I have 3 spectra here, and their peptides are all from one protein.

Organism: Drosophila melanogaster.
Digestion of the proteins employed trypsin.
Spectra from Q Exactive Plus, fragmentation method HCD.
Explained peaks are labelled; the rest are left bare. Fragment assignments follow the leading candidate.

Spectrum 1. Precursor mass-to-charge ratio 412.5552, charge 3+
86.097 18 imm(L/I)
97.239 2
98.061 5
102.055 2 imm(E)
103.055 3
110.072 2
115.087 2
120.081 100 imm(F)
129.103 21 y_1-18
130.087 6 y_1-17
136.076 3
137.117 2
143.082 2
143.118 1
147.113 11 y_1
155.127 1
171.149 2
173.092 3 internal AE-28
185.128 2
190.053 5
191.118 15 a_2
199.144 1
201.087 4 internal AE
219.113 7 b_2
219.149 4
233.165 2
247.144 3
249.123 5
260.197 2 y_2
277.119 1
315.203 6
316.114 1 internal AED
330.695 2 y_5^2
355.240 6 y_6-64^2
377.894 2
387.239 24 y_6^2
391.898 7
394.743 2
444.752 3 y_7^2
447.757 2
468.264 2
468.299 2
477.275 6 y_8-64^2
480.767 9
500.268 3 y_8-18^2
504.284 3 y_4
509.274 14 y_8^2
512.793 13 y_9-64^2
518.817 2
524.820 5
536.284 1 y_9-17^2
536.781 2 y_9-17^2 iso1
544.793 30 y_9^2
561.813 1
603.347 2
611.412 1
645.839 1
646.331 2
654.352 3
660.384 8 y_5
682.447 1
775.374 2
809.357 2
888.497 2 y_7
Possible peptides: {"FAEDLRPM(ox)LK": "confident, 99%"}

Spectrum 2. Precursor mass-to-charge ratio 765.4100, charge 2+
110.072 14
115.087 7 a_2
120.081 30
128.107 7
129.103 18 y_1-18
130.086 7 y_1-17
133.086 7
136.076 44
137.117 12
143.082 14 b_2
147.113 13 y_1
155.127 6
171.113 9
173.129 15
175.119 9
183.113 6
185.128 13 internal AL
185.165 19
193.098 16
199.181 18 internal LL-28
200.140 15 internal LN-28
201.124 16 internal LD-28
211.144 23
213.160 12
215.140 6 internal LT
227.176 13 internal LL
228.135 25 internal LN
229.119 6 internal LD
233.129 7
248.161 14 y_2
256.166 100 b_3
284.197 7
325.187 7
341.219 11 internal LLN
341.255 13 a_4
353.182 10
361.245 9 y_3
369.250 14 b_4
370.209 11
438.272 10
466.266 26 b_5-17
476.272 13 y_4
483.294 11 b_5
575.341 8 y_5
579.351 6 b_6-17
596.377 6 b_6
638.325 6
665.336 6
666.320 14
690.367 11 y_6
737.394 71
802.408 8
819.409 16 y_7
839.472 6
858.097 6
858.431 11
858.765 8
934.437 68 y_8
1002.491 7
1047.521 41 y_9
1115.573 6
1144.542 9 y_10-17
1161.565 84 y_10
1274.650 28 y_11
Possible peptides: {"AALLNLDEDVDLTK": "confident, 99%"}

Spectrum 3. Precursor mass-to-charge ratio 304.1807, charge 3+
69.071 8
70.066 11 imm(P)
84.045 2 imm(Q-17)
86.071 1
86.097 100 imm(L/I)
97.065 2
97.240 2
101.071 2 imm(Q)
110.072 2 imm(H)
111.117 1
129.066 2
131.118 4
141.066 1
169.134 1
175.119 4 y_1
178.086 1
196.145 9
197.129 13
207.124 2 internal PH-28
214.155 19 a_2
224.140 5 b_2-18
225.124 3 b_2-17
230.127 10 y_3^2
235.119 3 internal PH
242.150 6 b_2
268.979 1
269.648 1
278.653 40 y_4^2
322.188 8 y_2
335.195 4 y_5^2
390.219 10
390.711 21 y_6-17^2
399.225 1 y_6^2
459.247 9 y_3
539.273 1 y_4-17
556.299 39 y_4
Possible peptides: {"IQLPHFR": "confident, 99%"}

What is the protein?
LD05247p (Dmel\CG8839, Q7K2E1).

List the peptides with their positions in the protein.
FAEDLRPMLK (273-282), AALLNLDEDVDLTK (289-302), IQLPHFR (347-353).

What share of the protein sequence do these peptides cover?
Coverage = 31/529 residues = 6%.